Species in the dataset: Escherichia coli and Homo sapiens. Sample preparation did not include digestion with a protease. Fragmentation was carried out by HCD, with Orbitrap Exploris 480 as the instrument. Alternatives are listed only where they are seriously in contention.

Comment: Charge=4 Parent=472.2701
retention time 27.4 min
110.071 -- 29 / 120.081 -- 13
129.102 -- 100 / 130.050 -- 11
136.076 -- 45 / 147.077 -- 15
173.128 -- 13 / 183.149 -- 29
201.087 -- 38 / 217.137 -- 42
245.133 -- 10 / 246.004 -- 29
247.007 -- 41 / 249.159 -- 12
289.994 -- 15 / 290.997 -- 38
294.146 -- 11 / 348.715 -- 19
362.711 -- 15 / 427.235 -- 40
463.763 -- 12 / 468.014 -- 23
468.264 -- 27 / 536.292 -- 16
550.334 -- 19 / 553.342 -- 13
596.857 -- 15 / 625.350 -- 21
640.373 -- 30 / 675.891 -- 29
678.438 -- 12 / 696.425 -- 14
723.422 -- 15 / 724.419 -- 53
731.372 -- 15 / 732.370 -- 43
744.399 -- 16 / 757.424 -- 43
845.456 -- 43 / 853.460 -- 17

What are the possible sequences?
KMIYASSKDAIKKKFQ
Estimated confidence: confident
Also possible: none found

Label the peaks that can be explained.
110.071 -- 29 ? / 120.081 -- 13 F immonium
129.102 -- 100 ? / 130.050 -- 11 y1-NH3
136.076 -- 45 Y immonium / 147.077 -- 15 y1
173.128 -- 13 ? / 183.149 -- 29 ?
201.087 -- 38 ? / 217.137 -- 42 ?
245.133 -- 10 ? / 246.004 -- 29 ?
247.007 -- 41 ? / 249.159 -- 12 ?
289.994 -- 15 ? / 290.997 -- 38 ?
294.146 -- 11 y2 / 348.715 -- 19 ?
362.711 -- 15 ? / 427.235 -- 40 ?
463.763 -- 12 ? / 468.014 -- 23 precursor-NH3 4+
468.264 -- 27 precursor-NH3 4+ M+1 / 536.292 -- 16 b4
550.334 -- 19 y4 / 553.342 -- 13 y9 2+
596.857 -- 15 y10 2+ / 625.350 -- 21 ?
640.373 -- 30 y11 2+ / 675.891 -- 29 y12 2+
678.438 -- 12 ? / 696.425 -- 14 ?
723.422 -- 15 ? / 724.419 -- 53 ?
731.372 -- 15 ? / 732.370 -- 43 ?
744.399 -- 16 ? / 757.424 -- 43 y13 2+
845.456 -- 43 ? / 853.460 -- 17 ?

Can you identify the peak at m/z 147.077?
The ion y1 accounts for m/z 147.077: the last residue (Q), charge 1+.